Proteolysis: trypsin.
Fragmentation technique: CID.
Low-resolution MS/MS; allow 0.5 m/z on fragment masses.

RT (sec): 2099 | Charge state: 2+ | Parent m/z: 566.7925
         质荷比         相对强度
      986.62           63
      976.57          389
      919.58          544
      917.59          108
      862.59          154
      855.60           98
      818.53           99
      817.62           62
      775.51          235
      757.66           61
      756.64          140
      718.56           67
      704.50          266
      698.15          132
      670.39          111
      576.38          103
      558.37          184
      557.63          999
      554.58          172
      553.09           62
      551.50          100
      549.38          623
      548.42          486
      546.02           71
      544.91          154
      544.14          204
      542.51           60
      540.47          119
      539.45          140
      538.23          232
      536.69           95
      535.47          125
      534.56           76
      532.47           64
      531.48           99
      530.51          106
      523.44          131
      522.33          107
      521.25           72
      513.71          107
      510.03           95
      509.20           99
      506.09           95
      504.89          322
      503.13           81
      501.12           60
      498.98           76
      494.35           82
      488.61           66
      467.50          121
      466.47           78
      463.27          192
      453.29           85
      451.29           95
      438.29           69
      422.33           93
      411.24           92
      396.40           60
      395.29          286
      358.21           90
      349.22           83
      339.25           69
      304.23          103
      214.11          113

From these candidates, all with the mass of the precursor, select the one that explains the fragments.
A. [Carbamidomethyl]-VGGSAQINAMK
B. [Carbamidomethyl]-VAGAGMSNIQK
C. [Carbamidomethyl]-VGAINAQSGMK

Candidate A. Matching b and y ions: 15 for A, 5 for B and 7 for C.

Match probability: 0.85
Peak annotations:
y(3)	349.22
y(4)	463.27
y(5)	576.38
y(6)	704.50
y(7)	775.51
y(8)	862.59
y(9)	919.58
y(10)	976.57
b(2)	214.11
b(4)	358.21
b(7)	670.39
b(9)	855.60
b(10)	986.62
b(5)-18	411.24
prec-18^2+	557.63